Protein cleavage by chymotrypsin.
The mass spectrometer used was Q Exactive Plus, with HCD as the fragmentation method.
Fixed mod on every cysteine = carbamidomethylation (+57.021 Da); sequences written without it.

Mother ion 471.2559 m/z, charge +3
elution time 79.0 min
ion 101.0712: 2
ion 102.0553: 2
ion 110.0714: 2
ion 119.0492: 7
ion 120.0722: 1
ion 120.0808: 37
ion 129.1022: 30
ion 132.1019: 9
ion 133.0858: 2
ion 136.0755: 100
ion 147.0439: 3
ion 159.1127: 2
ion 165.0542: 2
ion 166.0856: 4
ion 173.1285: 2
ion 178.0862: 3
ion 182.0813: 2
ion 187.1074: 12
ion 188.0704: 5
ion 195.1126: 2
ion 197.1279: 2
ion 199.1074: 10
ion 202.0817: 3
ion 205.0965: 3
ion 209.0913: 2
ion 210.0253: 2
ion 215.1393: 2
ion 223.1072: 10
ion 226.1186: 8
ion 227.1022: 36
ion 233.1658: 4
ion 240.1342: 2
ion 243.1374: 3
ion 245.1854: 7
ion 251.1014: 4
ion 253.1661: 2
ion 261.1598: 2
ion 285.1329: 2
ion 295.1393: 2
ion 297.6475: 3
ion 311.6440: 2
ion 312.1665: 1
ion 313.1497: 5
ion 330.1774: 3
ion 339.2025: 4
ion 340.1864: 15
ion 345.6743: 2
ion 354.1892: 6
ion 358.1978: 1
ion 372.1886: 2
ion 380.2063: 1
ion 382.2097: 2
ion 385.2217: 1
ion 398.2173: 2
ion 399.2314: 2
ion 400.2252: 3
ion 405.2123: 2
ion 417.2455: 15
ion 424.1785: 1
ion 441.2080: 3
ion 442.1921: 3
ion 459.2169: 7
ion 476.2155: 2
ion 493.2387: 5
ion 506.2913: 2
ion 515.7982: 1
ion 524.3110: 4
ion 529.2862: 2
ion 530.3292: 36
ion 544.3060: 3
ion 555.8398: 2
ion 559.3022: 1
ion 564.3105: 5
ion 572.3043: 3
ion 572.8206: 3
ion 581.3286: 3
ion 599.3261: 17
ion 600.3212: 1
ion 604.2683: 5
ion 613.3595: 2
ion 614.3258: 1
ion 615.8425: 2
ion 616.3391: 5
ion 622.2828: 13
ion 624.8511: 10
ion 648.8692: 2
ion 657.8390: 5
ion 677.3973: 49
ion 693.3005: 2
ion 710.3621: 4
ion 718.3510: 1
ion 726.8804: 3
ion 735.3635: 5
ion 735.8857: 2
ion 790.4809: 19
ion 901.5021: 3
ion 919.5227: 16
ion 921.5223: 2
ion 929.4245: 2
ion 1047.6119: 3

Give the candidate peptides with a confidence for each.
{"YSNKEIFLREL": 0.99}

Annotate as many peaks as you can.
Imm-E 102.0553, Imm-F 120.0808, y1 132.1019, Imm-Y 136.0755, int(SN) 202.0817, a2 223.1072, int(IF-CO) 233.1658, y2-H2O 243.1374, b2 251.1014, int(IF) 261.1598, b5++ 311.6440, int(SNK-H2O) 312.1665, int(SNK) 330.1774, y5++ 339.2025, int(NKE) 372.1886, y3-H2O 399.2314, y3 417.2455, int(SNKE) 459.2169, b4-NH3 476.2155, b4 493.2387, y8-NH3++ 515.7982, y8++ 524.3110, y4 530.3292, y9-NH3++ 572.8206, y9++ 581.3286, b5-H2O 604.2683, y10-H2O++ 615.8425, y10-NH3++ 616.3391, b5 622.2828, y10++ 624.8511, y5 677.3973, b6 735.3635, y6 790.4809, y7-H2O 901.5021, y7 919.5227, y8 1047.6119

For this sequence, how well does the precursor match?
The expected m/z is 471.2575, making the error -3.4 ppm.